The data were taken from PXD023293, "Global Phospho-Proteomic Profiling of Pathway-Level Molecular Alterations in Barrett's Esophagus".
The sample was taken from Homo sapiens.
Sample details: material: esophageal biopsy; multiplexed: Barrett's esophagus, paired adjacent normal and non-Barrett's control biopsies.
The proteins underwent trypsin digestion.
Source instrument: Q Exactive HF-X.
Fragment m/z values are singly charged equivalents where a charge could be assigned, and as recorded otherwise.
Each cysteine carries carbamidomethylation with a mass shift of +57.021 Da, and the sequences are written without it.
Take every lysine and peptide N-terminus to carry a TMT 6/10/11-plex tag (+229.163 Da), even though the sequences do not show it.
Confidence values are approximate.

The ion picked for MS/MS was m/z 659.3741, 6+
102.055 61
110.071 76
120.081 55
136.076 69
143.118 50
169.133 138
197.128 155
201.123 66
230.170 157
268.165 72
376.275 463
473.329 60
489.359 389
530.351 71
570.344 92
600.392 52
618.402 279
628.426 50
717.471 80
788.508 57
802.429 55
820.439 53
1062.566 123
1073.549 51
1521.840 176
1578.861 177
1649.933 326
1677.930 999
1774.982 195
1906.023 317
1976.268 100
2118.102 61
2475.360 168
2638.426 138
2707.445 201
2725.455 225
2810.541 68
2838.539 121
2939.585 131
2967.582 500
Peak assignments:
- y1, 376.28
- y2, 489.36
- y3, 618.40
- y4, 717.47
- y5, 788.51
- b4, 628.43
- b12, 1521.84
- b13, 1578.86
- b14, 1677.93
- b15, 1774.98
- b16, 1906.02
- b18, 2118.10
- b19, 2475.36
- b20, 2638.43
- b21, 2725.46
- b22, 2838.54
- b23, 2967.58
- y3-H2O, 600.39
- b21-H2O, 2707.45
- a14, 1649.93
- a22, 2810.54
- a23, 2939.59
- internal-VP-CO, 169.13
- internal-VP, 197.13
- internal-SL, 201.12
- internal-PVA, 268.17
- internal-PDK, 570.34
- internal-PDKYS, 820.44
- imm(E), 102.06
- imm(H), 110.07
- imm(Y), 136.08
- intact tag, 230.17
Matches:
* SVVLMSHLGRPDGVPMPDKYSLEPVAVELK (confidence 99%)
Modifications: only the fixed ones; Chemical formula: C170[13C]12H299N40[15N]3O49S2; Intensity explained: 92%; Bonds covered: 17 of 29; From protein: Phosphoglycerate kinase 1 (PGK1, P00558); Location: 57-86; Organism: Homo sapiens; Residues the ladder does not order: S1-L4, M5-D12, P17-D18, P24-V25